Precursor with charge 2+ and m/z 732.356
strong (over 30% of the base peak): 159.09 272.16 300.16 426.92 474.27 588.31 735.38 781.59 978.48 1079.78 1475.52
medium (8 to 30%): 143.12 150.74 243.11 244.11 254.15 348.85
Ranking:
1. [+42.0106]-SGIWGWFGGGAAQK, 90%
Formula: C69H94N18O18 | Monoisotopic mass: 1462.6993 Da | Backbone bonds with an ion: 5 of 13 | Protein: Vacuolar-sorting protein SNF7 (MMYC01_206893, A0A175VYS7) | Residues: 2-15 | Organism: Madurella mycetomatis | Precursor neutral mass: 1462.697 Da
Matched peaks: 159.09 is W immonium | 272.16 is a3 | 588.31 is y7 | 735.38 is y8 | 978.48 is y10 | 300.16 is b3 | 474.27 is y5 | 244.11 is WG internal | 243.11 is GGGA internal

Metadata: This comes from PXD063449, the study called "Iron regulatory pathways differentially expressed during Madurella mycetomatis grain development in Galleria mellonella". Biological source: Madurella mycetomatis. Madurella mycetomatis grain formation was studied in a Galleria mellonella larval infection model by transcriptomics. Experimental condition: strain: MM55; material: mycelia; treatment: iron limitation; time: 7 days; medium: iron-deplete yeast nitrogen base with glucose and glutamine, pH 6.5; extract: SDS lysate, FASP tryptic digest. Protease for the digest: trypsin. Fragmentation by HCD; spectra measured on Q Exactive.